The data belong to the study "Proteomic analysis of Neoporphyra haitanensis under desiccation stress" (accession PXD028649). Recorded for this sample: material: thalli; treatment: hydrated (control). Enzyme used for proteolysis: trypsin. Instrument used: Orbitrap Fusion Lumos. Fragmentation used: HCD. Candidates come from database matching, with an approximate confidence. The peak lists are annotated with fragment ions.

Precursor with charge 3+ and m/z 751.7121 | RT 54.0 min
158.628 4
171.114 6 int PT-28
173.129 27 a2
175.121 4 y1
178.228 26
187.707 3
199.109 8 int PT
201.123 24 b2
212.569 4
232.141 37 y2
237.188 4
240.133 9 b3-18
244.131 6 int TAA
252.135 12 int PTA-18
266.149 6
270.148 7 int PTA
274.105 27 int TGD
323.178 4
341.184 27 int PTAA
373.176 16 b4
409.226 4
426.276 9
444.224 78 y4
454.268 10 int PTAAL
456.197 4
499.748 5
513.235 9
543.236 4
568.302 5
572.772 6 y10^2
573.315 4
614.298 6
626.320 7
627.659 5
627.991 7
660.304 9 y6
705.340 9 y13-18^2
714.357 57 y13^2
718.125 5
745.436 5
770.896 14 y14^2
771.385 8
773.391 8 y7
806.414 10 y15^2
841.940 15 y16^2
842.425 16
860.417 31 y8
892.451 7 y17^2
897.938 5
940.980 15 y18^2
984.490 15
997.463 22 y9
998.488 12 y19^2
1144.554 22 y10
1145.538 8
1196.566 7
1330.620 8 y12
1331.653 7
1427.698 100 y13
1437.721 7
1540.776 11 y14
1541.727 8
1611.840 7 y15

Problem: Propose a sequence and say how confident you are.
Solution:
1. VTGDPTAALPSVFHSLTDPDGR | very high, 99%

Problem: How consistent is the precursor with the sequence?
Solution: Error +3.2 ppm vs. calculated m/z 751.7097.

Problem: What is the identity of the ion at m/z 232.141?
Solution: The peak at m/z 232.141 is assigned to y2, which represents the last 2 residues (GR), charge 1+.

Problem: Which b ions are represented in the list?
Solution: b2 and b4.

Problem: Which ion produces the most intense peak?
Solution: Identity of m/z 1427.698: y13 - the last 13 residues (PSVFHSLTDPDGR), charge 1+.